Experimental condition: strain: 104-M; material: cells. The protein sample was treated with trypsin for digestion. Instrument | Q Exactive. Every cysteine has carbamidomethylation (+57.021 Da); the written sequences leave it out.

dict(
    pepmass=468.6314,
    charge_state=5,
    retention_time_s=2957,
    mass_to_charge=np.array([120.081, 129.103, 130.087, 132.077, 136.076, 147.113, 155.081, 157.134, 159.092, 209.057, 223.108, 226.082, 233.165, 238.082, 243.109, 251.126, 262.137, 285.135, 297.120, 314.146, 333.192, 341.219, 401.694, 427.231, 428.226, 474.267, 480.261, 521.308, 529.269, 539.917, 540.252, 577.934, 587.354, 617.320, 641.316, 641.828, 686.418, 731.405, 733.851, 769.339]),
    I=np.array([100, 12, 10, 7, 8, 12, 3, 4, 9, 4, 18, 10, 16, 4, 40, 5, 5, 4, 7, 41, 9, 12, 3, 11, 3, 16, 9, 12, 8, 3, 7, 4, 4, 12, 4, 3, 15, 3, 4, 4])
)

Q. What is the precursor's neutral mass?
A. The value is 2338.121 Da, the product of (m/z − 1.00728) and 5.

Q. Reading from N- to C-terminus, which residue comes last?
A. That is lysine (K).

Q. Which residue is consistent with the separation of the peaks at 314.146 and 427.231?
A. The separation is 113.085, consistent with leucine or isoleucine (L/I) at residue mass 113.084.

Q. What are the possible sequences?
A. NQALFNNAGQHYNHIHFWK (99%)

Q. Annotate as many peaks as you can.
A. {"147.113": "y1+", "333.192": "y2+", "480.261": "y3+", "617.320": "y4+", "641.316": "y9++", "243.109": "b2+", "314.146": "b3+", "427.231": "b4+", "129.103": "y1-H2O+", "130.087": "y1-NH3+", "226.082": "b2-NH3+", "297.120": "b3-NH3+", "285.135": "internal HF", "120.081": "immonium F", "136.076": "immonium Y", "159.092": "immonium W"}

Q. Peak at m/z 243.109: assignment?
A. Assignment for m/z 243.109: b2+, i.e. the first 2 residues (NQ), charge 1+.

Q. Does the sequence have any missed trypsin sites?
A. No, none.

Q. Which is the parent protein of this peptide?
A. Superoxide dismutase (BruAb1_0588, Q57EG8), residues 64 to 82.